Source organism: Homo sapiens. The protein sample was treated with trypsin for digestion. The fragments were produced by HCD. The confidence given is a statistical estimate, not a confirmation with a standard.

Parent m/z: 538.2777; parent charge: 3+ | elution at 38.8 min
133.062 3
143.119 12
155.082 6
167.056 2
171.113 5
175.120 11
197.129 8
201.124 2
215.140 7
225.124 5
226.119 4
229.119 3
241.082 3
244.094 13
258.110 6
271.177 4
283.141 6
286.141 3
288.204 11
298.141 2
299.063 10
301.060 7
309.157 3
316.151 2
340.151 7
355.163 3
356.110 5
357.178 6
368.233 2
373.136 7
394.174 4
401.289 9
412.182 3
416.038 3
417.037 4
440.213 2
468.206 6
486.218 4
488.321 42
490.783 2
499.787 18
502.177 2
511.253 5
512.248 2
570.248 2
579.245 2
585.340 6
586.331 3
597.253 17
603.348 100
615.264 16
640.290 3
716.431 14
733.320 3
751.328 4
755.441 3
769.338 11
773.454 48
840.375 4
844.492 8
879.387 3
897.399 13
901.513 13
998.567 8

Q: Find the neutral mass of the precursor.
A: 1611.811 Da. Working: subtract the proton mass 1.00728 from the m/z, then multiply by 3.

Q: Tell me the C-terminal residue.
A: Residue: arginine (R).

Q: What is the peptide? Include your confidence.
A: ELDQEPGAGLDSLIR (prob. 99%)

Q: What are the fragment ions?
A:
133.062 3 ?
143.119 12 internal-GL-CO
155.082 6 internal-PG
167.056 2 ?
171.113 5 internal-GL
175.120 11 y1
197.129 8 ?
201.124 2 internal-SL
215.140 7 a2
225.124 5 b2-H2O
226.119 4 internal-PGA
229.119 3 internal-LD
241.082 3 ?
244.094 13 internal-DQ
258.110 6 internal-QE
271.177 4 y2-NH3
283.141 6 internal-PGAG
286.141 3 internal-GLD
288.204 11 y2
298.141 2 internal-LDS-H2O
299.063 10 ?
301.060 7 ?
309.157 3 ?
316.151 2 internal-LDS
340.151 7 b3-H2O
355.163 3 internal-QEP
356.110 5 ?
357.178 6 internal-LDQ
368.233 2 ?
373.136 7 internal-DQE
394.174 4 ?
401.289 9 y3
412.182 3 internal-QEPG
416.038 3 ?
417.037 4 ?
440.213 2 ?
468.206 6 b4-H2O
486.218 4 b4
488.321 42 y4
490.783 2 y10-H2O²⁺
499.787 18 y10²⁺
502.177 2 ?
511.253 5 internal-PGAGLD
512.248 2 ?
570.248 2 ?
579.245 2 ?
585.340 6 y5-H2O
586.331 3 ?
597.253 17 b5-H2O
603.348 100 y5
615.264 16 b5
640.290 3 ?
716.431 14 y6
733.320 3 ?
751.328 4 b7-H2O
755.441 3 y7-H2O
769.338 11 b7
773.454 48 y7
840.375 4 b8
844.492 8 y8
879.387 3 b9-H2O
897.399 13 b9
901.513 13 y9
998.567 8 y10

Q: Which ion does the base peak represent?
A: Assignment for m/z 603.348: y5, i.e. the last 5 residues (DSLIR), charge 1+.